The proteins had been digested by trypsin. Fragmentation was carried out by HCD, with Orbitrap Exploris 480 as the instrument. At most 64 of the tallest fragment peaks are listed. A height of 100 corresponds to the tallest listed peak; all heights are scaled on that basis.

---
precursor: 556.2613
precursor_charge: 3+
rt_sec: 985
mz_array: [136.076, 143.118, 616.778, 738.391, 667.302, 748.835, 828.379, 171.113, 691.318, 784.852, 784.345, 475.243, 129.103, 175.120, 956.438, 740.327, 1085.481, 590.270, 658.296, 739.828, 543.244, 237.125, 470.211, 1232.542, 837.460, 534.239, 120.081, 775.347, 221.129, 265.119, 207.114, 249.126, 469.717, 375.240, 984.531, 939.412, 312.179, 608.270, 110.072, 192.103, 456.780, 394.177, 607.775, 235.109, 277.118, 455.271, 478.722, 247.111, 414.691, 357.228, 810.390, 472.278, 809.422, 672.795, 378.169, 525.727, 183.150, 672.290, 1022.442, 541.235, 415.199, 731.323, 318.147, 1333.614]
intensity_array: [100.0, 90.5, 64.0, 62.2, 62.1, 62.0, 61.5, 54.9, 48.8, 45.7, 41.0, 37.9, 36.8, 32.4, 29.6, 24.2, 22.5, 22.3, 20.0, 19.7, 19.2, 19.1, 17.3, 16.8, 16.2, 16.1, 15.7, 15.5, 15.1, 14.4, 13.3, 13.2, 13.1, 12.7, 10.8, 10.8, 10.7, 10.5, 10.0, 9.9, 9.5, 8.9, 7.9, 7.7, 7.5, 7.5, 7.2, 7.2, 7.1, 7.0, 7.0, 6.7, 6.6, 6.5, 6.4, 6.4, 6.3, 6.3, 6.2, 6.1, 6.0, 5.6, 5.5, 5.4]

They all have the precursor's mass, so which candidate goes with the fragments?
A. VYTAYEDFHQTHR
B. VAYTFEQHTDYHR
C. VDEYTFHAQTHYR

Choose B, VAYTFEQHTDYHR. b and y ions matched to peaks: 6 for A, 16 for B and 3 for C.

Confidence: confident, 99%
Assigned peaks:
110.072 immonium H
120.081 immonium F
136.076 immonium Y
143.118 a2
171.113 b2
175.120 y1
207.114 internal-AY-28
221.129 internal-TF-28
235.109 internal-AY
237.125 internal-YT-28
247.111 internal-YT-18
249.126 internal-TF
265.119 internal-YT
277.118 internal-FE
312.179 y2
378.169 internal-TFE
414.691 y6^2+
469.717 y7-18^2+
470.211 y7-17^2+
475.243 y3
478.722 y7^2+
534.239 y8-18^2+
541.235 internal-YTFE
543.244 y8^2+
590.270 y4
607.775 y9-18^2+
608.270 y9-17^2+
616.778 y9^2+
658.296 y10-18^2+
667.302 y10^2+
691.318 y5
739.828 y11-18^2+
740.327 y11-17^2+
748.835 y11^2+
775.347 y12-18^2+
828.379 y6
939.412 y7-17
956.438 y7
1085.481 y8
1232.542 y9